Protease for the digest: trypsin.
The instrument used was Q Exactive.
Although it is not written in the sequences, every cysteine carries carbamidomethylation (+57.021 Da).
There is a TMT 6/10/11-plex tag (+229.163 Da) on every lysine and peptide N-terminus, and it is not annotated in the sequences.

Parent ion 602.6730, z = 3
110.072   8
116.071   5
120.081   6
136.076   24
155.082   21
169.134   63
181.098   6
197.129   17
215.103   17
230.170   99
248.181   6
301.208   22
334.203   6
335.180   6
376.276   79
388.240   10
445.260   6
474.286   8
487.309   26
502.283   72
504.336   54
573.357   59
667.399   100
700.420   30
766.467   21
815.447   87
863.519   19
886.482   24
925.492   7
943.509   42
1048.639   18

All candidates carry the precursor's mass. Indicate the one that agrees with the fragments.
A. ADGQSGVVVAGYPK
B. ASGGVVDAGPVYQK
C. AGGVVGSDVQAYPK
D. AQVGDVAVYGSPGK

Choose B, ASGGVVDAGPVYQK.

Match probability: 99%
Labelled peaks: 667.399 y3, 230.170 tag ion, 815.447 b7, 376.276 y1, 502.283 b4, 169.134 int PV-CO, 504.336 y2, 943.509 b9, 700.420 b6, 487.309 y2-NH3, 136.076 immonium Y, 886.482 b8, 301.208 b1, 766.467 y4, 155.082 int GP, 863.519 y5, 215.103 int VD, 197.129 int PV, 388.240 b2, 474.286 a4, 925.492 b9-H2O, 334.203 y3++, 445.260 b3